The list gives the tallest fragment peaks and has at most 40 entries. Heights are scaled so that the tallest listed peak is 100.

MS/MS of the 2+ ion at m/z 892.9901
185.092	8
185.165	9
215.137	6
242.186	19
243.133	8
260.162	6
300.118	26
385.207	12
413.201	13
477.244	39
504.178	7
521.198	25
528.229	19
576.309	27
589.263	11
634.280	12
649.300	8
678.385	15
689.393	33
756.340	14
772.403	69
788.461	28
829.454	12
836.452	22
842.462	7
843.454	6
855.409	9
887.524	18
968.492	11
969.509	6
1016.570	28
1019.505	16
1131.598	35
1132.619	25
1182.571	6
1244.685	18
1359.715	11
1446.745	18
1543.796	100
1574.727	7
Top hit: LKPSDIDEVVLVGGSTR
Est. probability: 0.99
Chemical formula: C77H133N21O27
Precursor error: -1.3 ppm
Intensity explained: 69%
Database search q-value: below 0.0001
Taxon: Aquifex aeolicus
Order not shown by the fragments: G13-R17
Identified fragments: 477.244 [y5], 576.309 [y6], 689.393 [y7], 788.461 [y8], 887.524 [y9], 1016.570 [y10], 1131.598 [y11], 1244.685 [y12], 1359.715 [y13], 1446.745 [y14], 1543.796 [y15], 772.403 [y15²⁺], 836.452 [y16²⁺], 242.186 [b2], 185.092 [PS internal], 300.118 [PSD internal], 413.201 [PSDI internal], 528.229 [PSDID internal]

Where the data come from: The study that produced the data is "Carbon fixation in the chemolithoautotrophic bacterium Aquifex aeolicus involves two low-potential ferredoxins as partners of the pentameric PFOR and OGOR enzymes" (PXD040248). This one is from Aquifex aeolicus. Sample details: strain: VF5; material: cells; medium: SME mineral medium with thiosulfate under H2/CO2; time: late exponential phase; extract: total protein extract (5% SDS), S-Trap digestion. The protease here was trypsin. MS/MS on Q Exactive, fragmentation by HCD.